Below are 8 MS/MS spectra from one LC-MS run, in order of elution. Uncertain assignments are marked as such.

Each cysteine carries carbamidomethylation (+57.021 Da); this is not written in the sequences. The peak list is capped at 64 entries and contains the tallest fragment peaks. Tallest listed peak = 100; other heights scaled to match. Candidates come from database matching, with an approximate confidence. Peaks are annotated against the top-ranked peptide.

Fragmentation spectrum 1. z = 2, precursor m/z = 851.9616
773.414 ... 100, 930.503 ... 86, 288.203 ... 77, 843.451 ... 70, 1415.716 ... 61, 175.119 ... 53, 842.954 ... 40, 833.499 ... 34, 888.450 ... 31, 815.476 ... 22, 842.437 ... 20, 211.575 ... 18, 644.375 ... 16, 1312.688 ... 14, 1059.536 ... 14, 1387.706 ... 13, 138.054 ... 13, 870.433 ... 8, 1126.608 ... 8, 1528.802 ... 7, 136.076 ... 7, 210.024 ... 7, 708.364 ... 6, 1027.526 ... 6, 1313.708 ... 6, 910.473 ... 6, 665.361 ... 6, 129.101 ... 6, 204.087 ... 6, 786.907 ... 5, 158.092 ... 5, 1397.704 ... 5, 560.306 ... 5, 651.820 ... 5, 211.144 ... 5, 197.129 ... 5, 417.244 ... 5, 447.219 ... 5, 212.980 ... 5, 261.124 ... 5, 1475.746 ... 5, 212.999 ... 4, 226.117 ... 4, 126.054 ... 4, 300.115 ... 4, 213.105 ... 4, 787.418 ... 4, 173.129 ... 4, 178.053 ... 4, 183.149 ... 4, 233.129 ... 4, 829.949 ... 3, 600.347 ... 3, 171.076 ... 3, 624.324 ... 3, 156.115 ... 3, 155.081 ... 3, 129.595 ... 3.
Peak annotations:
175.119  y1
288.203  y2
417.244  y3
644.375  y5
773.414  y6
888.450  y7
665.361  y11++
211.144  b2
560.306  b5
815.476  b7
930.503  b8
1059.536  b9
1415.716  b12
708.364  b12++
1528.802  b13
158.092  y1-NH3
870.433  y7-H2O
1027.526  y8-NH3
1312.688  y11-NH3
1475.746  y12-NH3
786.907  y13-NH3++
1397.704  b12-H2O
183.149  a2
842.954  parent-H2O++
843.451  parent-NH3++
233.129  internal-PY-CO
261.124  internal-PY
136.076  imm. Y
Matches:
1. LPYSVVRN(+0.98)EQVEIR - 0.99
Chemical formula: C75H123N21O24

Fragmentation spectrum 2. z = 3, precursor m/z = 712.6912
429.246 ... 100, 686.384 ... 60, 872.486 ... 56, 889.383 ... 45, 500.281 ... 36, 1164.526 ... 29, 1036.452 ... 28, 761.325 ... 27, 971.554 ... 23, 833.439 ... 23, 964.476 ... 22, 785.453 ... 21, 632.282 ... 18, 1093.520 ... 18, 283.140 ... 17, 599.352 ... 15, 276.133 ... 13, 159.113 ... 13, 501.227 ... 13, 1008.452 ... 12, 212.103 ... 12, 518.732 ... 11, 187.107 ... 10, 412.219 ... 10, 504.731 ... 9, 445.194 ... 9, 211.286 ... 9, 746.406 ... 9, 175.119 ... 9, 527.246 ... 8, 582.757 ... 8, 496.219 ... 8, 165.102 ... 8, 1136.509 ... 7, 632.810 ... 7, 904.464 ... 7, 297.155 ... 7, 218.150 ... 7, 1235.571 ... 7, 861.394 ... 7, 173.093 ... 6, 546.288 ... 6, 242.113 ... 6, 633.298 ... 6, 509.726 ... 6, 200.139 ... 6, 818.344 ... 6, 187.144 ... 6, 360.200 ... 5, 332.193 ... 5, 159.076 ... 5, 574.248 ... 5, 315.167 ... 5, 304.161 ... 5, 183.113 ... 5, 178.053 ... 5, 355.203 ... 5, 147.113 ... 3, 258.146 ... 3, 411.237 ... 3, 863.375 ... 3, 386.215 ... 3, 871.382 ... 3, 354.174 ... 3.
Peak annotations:
147.113  y1
218.150  y2
332.193  y3
429.246  y4
500.281  y5
599.352  y6
686.384  y7
785.453  y8
872.486  y9
971.554  y10
173.093  b2
386.215  b4
632.282  b6
761.325  b7
889.383  b8
445.194  b8++
1036.452  b9
518.732  b9++
582.757  b10++
200.139  y2-H2O
315.167  y3-NH3
411.237  y4-H2O
412.219  y4-NH3
212.103  b3-H2O
509.726  b9-H2O++
574.248  b10-NH3++
861.394  a8
1008.452  a9
159.076  internal-TG
159.113  internal-VS-CO
187.107  internal-VS
258.146  internal-SVA
276.133  internal-QF
283.140  internal-APN
Matches:
1. ATGRN(+0.98)MEQFQVSVSVAPNAK at M+1 - 0.90
Chemical formula: C90H147N27O31S

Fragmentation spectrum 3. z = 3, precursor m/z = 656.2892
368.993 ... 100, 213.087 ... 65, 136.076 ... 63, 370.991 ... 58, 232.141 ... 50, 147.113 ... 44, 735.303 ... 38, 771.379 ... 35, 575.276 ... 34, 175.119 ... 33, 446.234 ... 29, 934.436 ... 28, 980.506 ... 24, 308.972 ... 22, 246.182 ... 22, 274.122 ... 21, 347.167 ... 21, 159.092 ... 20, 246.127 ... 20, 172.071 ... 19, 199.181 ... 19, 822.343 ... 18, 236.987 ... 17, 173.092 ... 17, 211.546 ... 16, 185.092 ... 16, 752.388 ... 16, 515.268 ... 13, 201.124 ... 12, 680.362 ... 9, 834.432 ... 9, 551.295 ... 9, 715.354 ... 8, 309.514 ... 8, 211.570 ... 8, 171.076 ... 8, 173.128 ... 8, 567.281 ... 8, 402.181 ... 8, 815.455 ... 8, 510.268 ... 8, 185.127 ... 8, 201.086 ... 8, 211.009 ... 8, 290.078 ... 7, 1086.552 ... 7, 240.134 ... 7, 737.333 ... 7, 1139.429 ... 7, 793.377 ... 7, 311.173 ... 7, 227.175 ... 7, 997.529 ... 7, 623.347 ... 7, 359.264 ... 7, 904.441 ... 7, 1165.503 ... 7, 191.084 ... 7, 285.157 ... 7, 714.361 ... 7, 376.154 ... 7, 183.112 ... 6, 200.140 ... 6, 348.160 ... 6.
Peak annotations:
175.119  y1
232.141  y2
347.167  y3
446.234  y4
575.276  y5
735.303  y6
822.343  y7
1139.429  y10
402.181  b4
515.268  b5
Matches:
1. GALCLLAEDDSSCEVN(+0.98)GR - 0.99
Chemical formula: C77H127N23O33S2

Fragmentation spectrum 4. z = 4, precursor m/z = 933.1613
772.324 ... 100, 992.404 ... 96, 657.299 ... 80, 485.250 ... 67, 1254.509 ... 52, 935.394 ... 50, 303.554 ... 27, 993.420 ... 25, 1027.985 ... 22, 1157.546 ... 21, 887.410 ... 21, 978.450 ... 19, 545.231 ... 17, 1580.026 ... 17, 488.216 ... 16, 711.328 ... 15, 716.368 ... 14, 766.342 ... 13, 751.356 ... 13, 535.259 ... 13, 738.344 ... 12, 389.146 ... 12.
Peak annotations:
485.250  y3
657.299  y5
772.324  y6
935.394  y7
992.404  y8
1254.509  y10
887.410  b10
711.328  b16++
978.450  b22++
1027.985  b23++
Matches:
1. GPQGHQGPAGPP(+15.99)GPP(+15.99)GP(+15.99)P(+15.99)GPPGVSGGGYDFGYDGDFYR - 0.15
2. GPQGHQGPAGP(+15.99)P(+15.99)GPPGPP(+15.99)GPP(+15.99)GVSGGGYDFGYDGDFYR - 0.15
3. something unlisted - 0.70

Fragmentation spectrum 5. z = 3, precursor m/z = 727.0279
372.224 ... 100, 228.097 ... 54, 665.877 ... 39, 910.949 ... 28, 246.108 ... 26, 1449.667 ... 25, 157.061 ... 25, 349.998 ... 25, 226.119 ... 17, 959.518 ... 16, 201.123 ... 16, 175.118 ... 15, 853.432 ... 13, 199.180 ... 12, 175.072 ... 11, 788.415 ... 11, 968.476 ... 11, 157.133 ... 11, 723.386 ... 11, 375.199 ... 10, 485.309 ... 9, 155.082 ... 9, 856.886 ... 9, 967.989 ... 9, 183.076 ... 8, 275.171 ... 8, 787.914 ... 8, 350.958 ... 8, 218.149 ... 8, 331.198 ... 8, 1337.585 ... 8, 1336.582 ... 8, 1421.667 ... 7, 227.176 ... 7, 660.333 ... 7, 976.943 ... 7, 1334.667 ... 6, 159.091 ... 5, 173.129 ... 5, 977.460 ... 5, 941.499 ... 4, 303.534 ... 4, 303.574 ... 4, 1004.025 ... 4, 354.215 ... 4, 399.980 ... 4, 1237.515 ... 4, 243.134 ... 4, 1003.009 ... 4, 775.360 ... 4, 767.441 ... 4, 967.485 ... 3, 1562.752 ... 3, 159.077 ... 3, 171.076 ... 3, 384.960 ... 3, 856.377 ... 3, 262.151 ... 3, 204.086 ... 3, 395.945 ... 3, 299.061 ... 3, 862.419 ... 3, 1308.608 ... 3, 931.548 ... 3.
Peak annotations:
218.149  y2
275.171  y3
372.224  y4
485.309  y5
665.877  y12++
723.386  y13++
787.914  y14++
853.432  y15++
910.949  y16++
967.485  y17++
1003.009  y18++
175.072  b2
246.108  b3
201.123  y2-NH3
354.215  y4-H2O
157.061  b2-H2O
228.097  b3-H2O
155.082  internal-PG
159.077  internal-SA
226.119  internal-PGA
788.415  y14++ iso1
Matches:
1. SSALDMEN(+0.98)FRTEVNVLPGAK - 0.90
2. SSALDMENFRTEVN(+0.98)VLPGAK - 0.05
Chemical formula: C93H151N25O33S

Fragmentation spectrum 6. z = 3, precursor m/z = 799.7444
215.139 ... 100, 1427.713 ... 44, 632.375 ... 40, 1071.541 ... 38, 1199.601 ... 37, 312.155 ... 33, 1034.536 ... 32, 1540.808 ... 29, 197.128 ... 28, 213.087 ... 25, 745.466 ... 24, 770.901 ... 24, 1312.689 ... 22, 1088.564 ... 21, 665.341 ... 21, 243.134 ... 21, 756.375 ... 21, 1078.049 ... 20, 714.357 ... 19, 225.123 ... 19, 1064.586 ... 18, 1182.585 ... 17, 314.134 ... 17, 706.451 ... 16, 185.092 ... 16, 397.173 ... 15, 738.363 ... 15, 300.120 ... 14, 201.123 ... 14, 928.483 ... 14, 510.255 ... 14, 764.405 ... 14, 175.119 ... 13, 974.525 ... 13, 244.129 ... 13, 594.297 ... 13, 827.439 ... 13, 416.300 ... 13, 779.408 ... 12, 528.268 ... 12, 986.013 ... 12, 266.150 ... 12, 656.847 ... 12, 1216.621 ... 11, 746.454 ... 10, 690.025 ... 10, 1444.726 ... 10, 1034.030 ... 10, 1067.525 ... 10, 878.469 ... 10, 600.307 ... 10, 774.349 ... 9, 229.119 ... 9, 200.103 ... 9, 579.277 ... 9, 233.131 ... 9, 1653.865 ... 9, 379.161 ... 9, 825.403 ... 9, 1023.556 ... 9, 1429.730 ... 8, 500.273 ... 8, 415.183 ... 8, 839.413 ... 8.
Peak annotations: no assignments
Matches: not identified

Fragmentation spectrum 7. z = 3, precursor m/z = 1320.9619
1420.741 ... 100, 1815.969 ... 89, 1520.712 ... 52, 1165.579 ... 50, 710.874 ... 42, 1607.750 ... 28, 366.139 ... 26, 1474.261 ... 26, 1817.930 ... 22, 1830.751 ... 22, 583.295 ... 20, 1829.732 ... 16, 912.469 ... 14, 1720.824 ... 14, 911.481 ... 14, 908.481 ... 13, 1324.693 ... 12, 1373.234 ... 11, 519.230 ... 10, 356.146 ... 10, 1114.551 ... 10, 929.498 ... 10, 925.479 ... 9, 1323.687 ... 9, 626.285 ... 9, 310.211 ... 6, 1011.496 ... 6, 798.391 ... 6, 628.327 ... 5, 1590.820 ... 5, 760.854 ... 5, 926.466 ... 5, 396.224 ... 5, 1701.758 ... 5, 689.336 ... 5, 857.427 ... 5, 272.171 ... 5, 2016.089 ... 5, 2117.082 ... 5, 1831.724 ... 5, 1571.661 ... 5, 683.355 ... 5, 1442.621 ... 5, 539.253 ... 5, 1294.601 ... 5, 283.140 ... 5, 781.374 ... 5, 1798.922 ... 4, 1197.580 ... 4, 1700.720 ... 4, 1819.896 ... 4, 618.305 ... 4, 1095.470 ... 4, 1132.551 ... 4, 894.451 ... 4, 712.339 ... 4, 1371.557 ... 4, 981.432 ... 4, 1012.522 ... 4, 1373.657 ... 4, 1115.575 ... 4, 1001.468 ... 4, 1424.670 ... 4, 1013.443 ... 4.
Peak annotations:
272.171  y2
519.230  y4
618.305  y5
689.336  y6
857.427  y8
1011.496  y10
1165.579  y12
583.295  y12++
1294.601  y13
712.339  y14++
1520.712  y15
760.854  y15++
1607.750  y16
1720.824  y17
1819.896  y18
539.253  b6
626.285  b7
981.432  b10
1095.470  b11
1371.557  b13
1442.621  b14
1571.661  b15
1700.720  b16
1829.732  b17
1013.443  b19++
1701.758  y32-NH3++
310.211  internal-PVL
356.146  internal-PEE
Matches:
1. SGGHSLSPEENEFAEEEPVLVLSPEEPGPGPAAVSCPR at M+3 - 0.99
Chemical formula: C170H261N45O62S

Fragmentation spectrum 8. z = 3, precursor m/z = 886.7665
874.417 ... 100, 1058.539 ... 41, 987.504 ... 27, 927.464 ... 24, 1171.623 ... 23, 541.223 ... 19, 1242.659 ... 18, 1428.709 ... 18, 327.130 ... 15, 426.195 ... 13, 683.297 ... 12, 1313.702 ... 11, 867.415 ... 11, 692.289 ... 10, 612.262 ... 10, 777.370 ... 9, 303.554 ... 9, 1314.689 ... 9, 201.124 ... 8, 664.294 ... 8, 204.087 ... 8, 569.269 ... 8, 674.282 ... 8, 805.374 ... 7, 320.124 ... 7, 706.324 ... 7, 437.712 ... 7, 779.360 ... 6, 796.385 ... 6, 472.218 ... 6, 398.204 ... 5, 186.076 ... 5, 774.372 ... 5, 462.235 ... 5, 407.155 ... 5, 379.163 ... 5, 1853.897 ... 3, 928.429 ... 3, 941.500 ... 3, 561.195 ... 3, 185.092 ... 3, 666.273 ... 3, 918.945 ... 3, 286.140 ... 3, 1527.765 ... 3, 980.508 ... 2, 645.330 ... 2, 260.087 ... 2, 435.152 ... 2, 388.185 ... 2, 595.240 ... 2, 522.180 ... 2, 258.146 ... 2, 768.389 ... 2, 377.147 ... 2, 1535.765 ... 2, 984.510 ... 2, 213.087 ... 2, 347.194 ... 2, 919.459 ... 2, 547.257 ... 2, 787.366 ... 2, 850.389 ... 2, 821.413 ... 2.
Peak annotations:
569.269  y5
706.324  y6
777.370  y7
874.417  y8
437.712  y8++
987.504  y9
1058.539  y10
1171.623  y11
1242.659  y12
1313.702  y13
1428.709  y14
821.413  y16++
1853.897  y18
927.464  y18++
201.124  b2
692.289  b7
805.374  b8
918.945  y18-NH3++
674.282  b7-H2O
787.366  b8-H2O
664.294  a7
185.092  internal-PD-CO
213.087  internal-PD
260.087  internal-SDG
286.140  internal-DGI
320.124  internal-DGF
327.130  internal-PDN
377.147  internal-GFDG
407.155  internal-SDGF
435.152  internal-DGFD
541.223  internal-PDNVD
612.262  internal-PDNVDA
Matches:
1. ISDGFDGIPDNVDAALALPAHSYSGR - 0.99
Chemical formula: C116H176N32O40

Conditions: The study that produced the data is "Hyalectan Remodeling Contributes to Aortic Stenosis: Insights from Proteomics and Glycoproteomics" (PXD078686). Derived from Homo sapiens. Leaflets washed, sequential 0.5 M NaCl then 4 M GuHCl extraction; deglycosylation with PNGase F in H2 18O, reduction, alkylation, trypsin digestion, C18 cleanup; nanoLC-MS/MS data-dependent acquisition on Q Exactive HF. The proteins were cleaved with trypsin. Fragmentation: HCD; instrument: Q Exactive HF.